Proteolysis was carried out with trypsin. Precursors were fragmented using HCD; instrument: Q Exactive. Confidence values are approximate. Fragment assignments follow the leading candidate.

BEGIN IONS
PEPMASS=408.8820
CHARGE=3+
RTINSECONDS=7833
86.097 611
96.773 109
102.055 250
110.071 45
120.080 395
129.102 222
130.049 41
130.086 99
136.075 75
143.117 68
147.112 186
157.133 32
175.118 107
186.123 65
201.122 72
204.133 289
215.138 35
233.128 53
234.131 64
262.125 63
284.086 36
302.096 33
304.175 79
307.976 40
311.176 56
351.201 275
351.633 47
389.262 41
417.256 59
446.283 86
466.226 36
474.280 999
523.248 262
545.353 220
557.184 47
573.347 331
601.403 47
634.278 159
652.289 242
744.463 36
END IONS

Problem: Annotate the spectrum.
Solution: y1 = 147.11, y2 = 204.13, y3 = 351.20, y4 = 466.23, y5 = 523.25, y5++ = 262.13, y6 = 652.29, b2 = 304.18, b3 = 417.26, b4 = 474.28, b5 = 573.35, y1-H2O = 129.10, y1-NH3 = 130.09, y2-H2O = 186.12, y6-H2O = 634.28, a3 = 389.26, a4 = 446.28, a5 = 545.35, int EGD-H2O = 284.09, int EGD = 302.10, imm. L/I = 86.10, imm. E = 102.06, imm. F = 120.08

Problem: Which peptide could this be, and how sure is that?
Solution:
* RFLGVEGDFGK (99%)

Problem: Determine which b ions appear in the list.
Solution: b2, b3, b4 and b5.